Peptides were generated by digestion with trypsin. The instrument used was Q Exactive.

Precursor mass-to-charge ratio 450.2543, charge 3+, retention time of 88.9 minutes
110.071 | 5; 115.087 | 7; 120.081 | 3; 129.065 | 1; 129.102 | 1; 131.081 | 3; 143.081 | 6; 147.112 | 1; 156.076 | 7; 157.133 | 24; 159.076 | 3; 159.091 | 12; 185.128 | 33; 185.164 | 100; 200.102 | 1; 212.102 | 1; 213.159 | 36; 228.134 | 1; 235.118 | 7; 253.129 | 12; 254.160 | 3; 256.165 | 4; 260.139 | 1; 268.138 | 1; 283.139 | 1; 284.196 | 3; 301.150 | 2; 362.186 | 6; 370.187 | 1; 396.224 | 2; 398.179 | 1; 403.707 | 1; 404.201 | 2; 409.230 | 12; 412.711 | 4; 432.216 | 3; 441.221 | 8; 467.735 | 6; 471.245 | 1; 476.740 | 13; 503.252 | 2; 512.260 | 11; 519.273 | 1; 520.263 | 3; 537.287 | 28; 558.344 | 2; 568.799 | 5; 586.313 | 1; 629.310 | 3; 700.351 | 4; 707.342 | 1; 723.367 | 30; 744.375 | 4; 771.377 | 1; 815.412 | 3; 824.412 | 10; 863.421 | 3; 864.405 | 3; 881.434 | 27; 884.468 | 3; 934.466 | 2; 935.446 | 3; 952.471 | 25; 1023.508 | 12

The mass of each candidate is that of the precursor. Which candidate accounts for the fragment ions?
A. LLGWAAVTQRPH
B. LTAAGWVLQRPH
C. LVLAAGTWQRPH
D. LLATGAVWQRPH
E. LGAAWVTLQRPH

Answer: C, LVLAAGTWQRPH. In terms of matched b and y ions, the counts are 5 for A, 4 for B, 16 for C, 6 for D and 4 for E.

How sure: 99%
Interpreted peaks: 156.076 = y1; 253.129 = y2; 409.230 = y3; 537.287 = y4; 723.367 = y5; 362.186 = y5++; 824.412 = y6; 412.711 = y6++; 881.434 = y7; 441.221 = y7++; 952.471 = y8; 476.740 = y8++; 1023.508 = y9; 512.260 = y9++; 568.799 = y10++; 213.159 = b2; 235.118 = y2-H2O; 519.273 = y4-H2O; 520.263 = y4-NH3; 403.707 = y6-H2O++; 404.201 = y6-NH3++; 863.421 = y7-H2O; 864.405 = y7-NH3; 432.216 = y7-H2O++; 934.466 = y8-H2O; 935.446 = y8-NH3; 467.735 = y8-H2O++; 503.252 = y9-H2O++; 185.164 = a2; 115.087 = int. AA-CO; 129.065 = int. AG; 131.081 = int. GT-CO; 143.081 = int. AA; 157.133 = int. LA-CO; 159.076 = int. GT; 185.128 = int. LA; 200.102 = int. AAG; 254.160 = int. RP; 256.165 = int. LAA; 284.196 = int. VLA; 301.150 = int. AAGT; 471.245 = int. WQR; 110.071 = immonium H; 159.091 = immonium W